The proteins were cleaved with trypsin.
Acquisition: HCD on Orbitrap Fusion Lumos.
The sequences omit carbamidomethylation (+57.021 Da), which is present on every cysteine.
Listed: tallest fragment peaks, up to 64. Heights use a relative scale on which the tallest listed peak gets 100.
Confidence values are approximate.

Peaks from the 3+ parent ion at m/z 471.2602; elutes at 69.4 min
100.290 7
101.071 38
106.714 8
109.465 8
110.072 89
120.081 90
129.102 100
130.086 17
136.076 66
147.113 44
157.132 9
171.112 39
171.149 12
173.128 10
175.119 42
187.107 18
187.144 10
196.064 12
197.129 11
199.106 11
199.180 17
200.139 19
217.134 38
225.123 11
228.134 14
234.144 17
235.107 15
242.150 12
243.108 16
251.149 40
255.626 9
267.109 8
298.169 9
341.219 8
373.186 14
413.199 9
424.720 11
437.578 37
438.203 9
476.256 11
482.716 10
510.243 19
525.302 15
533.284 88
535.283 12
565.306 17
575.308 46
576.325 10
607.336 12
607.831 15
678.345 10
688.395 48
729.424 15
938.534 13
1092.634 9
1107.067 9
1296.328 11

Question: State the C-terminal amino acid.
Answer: K (lysine).

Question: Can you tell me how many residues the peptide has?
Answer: The peptide has 12 residues.

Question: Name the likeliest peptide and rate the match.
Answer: TPFQHIINQVSK [high, 99%]

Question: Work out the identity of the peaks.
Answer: 147.113 -> y1 +K | 234.144 -> y2 +S | 575.308 -> y5 +NQV | 688.395 -> y6 +I | 938.534 -> y8 +HI | 607.336 -> y10^2 +FQ | 437.578 -> y11^3 +P | 199.106 -> b2 +TP | 476.256 -> b8^2 | 129.102 -> y1-H2O | 130.086 -> y1-NH3 | 171.112 -> a2 | 341.219 -> IIN internal | 373.186 -> PFQ internal | 510.243 -> PFQH internal | 101.071 -> imm Q | 110.072 -> imm H | 120.081 -> imm F